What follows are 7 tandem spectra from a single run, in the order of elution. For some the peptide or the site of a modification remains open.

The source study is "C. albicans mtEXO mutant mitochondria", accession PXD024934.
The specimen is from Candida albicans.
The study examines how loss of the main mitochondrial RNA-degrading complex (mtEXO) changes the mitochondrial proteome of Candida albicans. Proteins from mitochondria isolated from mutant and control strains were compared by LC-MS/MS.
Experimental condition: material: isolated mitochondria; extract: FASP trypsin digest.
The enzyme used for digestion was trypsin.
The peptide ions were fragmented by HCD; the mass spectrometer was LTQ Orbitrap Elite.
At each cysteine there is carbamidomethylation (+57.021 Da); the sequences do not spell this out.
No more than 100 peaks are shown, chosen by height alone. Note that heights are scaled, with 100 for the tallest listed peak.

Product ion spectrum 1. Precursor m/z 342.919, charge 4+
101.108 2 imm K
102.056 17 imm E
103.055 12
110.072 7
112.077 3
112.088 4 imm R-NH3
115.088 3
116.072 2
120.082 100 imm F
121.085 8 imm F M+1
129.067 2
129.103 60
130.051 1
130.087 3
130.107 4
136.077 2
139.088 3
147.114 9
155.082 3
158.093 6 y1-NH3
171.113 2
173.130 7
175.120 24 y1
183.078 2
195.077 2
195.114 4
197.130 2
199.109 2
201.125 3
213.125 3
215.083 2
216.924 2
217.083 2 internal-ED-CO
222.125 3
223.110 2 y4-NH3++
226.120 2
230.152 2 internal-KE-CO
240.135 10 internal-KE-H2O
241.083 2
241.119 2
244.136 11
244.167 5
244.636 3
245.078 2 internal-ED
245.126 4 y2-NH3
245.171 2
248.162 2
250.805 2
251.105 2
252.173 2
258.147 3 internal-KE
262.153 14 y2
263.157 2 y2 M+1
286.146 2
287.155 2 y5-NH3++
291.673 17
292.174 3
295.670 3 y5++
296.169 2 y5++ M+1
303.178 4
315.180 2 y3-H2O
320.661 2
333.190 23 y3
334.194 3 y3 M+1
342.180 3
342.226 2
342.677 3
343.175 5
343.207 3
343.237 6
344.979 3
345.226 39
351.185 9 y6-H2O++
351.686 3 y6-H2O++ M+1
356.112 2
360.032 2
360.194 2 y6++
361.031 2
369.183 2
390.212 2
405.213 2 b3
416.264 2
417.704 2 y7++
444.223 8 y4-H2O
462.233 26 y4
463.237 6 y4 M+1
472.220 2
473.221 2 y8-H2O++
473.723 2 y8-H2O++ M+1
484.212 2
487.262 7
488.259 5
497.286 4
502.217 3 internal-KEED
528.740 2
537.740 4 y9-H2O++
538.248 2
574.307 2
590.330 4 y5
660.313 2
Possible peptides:
* FKEEDEKEASR with an M+1 precursor (confidence 0.99)
PTMs: none; Formula: C57H90N16O23; Monoisotopic mass: 1366.6365 Da; Protein match: Heat shock protein SSA2 (SSA2, P46587); Order not fixed by the main ion series: F1-E3

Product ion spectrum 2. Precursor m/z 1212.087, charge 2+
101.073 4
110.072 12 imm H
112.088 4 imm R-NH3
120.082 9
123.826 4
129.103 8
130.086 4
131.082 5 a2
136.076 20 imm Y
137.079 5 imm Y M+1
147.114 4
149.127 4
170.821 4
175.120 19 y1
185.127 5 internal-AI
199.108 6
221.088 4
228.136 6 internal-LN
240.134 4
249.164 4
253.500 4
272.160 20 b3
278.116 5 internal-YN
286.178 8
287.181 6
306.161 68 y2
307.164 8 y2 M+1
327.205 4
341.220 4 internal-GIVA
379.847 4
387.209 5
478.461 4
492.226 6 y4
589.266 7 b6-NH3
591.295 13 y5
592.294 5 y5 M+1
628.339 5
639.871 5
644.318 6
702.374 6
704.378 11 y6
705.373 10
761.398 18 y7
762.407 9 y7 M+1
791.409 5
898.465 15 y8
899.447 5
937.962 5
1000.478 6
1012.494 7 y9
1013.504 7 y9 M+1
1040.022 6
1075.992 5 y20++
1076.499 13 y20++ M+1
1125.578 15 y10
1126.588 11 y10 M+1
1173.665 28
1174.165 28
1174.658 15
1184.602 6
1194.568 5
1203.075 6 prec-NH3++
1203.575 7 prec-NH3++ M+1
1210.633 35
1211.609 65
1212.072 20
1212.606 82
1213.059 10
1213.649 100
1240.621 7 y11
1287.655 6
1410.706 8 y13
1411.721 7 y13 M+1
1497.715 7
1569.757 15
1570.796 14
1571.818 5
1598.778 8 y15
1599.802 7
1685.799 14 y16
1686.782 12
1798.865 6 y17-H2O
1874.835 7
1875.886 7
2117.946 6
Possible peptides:
* SAIYNGMSTSGLDLNHGIVADMR with an M+1 precursor (confidence 0.90)
* SAIYN[Deamidated]GMSTSGLDLNHGIVADMR (confidence 0.05)
Either deamidation, or the instrument picked a heavier isotope.
PTMs: none; Formula: C101H164N30O35S2; Monoisotopic mass: 2421.1417 Da; Protein match: CCT-beta (CCT2, Q59YC4); Order not fixed by the main ion series: S1-I3, Y4-M7, T9-S10, G11-L12, A20-D21

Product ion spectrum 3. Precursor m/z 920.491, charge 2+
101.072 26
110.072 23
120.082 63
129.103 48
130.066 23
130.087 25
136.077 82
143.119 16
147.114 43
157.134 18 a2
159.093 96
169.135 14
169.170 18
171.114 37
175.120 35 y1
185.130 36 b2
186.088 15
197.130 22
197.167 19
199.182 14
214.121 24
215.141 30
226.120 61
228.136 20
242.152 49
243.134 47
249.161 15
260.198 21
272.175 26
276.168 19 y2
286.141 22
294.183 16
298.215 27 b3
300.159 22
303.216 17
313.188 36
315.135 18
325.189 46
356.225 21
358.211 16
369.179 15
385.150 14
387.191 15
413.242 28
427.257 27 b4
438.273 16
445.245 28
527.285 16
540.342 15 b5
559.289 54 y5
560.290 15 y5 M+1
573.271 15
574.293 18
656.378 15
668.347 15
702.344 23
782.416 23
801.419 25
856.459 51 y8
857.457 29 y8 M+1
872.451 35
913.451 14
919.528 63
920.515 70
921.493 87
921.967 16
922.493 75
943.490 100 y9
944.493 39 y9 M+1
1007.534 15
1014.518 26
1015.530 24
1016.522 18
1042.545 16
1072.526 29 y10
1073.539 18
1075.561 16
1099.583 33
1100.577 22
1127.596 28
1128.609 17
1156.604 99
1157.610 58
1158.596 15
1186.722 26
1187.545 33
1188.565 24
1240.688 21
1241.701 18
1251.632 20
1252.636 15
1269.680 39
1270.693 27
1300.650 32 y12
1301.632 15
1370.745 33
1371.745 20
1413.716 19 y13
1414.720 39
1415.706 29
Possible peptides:
* ALLELLDESPVTPGETR (confidence 0.99)
PTMs: none; Formula: C80H134N20O29; Monoisotopic mass: 1838.9626 Da; Protein match: Lipid-binding protein (LSP1, Q59KV8); Order not fixed by the main ion series: A1-L2, L6-D7, P10-T12, P13-E15

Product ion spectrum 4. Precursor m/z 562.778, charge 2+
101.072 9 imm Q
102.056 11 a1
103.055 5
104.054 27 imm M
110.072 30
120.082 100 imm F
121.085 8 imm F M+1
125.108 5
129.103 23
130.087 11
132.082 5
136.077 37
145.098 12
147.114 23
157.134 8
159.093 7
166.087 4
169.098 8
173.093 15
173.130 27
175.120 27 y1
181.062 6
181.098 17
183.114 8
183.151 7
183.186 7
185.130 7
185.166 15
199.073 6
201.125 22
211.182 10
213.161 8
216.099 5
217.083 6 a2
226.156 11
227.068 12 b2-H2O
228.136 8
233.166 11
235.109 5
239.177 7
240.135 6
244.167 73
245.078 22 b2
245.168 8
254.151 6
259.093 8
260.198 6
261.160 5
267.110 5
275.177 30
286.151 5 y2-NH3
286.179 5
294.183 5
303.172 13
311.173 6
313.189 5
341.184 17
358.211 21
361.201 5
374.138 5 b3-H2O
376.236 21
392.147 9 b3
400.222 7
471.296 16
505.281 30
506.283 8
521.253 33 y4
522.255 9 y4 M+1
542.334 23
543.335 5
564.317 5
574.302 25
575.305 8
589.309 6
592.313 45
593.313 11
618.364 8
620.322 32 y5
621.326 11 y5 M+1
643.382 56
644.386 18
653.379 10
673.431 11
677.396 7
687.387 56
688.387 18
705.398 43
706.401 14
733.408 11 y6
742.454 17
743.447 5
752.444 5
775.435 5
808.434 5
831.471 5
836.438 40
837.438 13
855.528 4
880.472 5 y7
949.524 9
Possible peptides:
* EDFLVSMQR (confidence 0.90)
PTMs: none; Formula: C48H77N13O16S; Monoisotopic mass: 1123.5332 Da; Specificity: one end was not made by the enzyme; Order not fixed by the main ion series: E1-D2, S6-Q8

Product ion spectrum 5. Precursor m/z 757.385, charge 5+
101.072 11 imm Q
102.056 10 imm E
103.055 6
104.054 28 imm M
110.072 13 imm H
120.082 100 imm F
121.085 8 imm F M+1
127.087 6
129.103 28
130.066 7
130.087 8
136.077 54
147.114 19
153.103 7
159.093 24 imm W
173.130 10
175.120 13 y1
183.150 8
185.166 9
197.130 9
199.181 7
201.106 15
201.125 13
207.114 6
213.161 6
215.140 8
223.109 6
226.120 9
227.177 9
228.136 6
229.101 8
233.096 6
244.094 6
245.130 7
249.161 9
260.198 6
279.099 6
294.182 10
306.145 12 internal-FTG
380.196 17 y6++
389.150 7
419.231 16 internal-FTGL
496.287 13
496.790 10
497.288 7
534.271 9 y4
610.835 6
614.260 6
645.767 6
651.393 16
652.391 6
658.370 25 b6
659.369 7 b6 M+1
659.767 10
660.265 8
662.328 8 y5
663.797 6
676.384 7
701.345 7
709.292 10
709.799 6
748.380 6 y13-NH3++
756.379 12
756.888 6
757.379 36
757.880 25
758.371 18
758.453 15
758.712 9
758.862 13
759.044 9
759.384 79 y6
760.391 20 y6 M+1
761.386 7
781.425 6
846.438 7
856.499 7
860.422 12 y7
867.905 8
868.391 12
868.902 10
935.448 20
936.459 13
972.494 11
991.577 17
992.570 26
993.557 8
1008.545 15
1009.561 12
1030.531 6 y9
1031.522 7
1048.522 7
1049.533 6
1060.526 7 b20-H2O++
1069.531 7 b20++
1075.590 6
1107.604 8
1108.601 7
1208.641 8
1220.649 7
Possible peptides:
* SKLESLGTPGTWNHITEQTGMFSFTGLTPQMVER with an M+2 precursor (confidence 0.85)
PTMs: none; Formula: C166H258N44O53S2; Monoisotopic mass: 3779.8287 Da; Protein match: Aspartate aminotransferase (AAT21, Q59N40); Order not fixed by the main ion series: S1-L6, G7-G20, M21-T25, G26-L27, M31-E33

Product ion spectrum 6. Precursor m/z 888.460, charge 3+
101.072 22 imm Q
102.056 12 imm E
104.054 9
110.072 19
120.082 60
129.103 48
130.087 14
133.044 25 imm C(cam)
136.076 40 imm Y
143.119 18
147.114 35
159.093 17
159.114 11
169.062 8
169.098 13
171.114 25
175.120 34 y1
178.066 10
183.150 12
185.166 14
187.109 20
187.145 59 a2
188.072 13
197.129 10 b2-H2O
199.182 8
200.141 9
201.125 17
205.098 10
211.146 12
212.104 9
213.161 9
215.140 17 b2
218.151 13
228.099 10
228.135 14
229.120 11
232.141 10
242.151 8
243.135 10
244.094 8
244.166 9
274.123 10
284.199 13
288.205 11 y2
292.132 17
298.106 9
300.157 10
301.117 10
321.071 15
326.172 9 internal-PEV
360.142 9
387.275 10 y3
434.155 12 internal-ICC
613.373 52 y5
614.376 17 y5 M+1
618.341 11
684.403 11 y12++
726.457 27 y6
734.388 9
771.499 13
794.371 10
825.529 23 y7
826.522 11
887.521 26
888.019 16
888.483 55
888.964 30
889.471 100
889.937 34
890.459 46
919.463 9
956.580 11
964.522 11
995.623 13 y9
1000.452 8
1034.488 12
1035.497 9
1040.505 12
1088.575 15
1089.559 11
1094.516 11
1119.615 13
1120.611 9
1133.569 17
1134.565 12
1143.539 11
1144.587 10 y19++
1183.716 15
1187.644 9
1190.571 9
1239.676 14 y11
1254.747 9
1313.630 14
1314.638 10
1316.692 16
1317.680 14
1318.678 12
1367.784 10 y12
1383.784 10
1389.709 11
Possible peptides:
* TICCILENYQKEDGLVIPEVLR with an M+1 precursor (confidence 0.65)
* TICCILEN[Deamidated]YQKEDGLVIPEVLR (confidence 0.25)
* TICCILENYQ[Deamidated]KEDGLVIPEVLR (confidence 0.05)
Either deamidation, or the instrument picked a heavier isotope.
Protein match: Serine--tRNA ligase, cytoplasmic (SES1, Q9HGT6)

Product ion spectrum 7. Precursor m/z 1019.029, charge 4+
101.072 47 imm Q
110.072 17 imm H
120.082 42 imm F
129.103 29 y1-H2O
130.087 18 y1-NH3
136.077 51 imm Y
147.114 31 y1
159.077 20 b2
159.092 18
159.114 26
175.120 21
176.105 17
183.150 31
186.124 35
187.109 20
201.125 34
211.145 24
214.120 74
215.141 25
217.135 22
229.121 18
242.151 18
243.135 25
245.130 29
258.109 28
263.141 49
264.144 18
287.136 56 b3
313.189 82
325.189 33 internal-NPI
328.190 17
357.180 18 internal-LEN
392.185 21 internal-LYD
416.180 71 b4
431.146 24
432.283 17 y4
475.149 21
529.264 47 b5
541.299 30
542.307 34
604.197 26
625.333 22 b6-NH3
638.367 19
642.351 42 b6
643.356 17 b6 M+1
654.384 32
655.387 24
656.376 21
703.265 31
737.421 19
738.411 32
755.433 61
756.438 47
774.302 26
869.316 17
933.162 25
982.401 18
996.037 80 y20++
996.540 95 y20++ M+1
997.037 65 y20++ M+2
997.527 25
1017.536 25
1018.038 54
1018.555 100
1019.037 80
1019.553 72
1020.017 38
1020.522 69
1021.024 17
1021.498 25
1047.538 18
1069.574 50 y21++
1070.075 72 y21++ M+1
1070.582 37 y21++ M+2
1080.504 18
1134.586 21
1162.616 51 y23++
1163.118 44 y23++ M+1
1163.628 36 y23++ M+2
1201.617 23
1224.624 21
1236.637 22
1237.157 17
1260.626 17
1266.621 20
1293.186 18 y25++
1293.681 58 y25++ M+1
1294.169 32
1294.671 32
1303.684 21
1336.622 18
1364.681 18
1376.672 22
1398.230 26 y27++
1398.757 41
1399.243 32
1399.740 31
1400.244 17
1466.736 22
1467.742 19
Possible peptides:
* TGQEILYDLENPINFSVFPGHQGGPHNHTIAALATALK with an M+2 precursor (confidence 0.75)
* TGQEILYDLENPIN[Deamidated]FSVFPGHQGGPHNHTIAALATALK with an M+1 precursor (confidence 0.10)
Either deamidation, or the instrument picked a heavier isotope.
Protein match: Serine hydroxymethyltransferase, cytosolic (SHM2, O13426)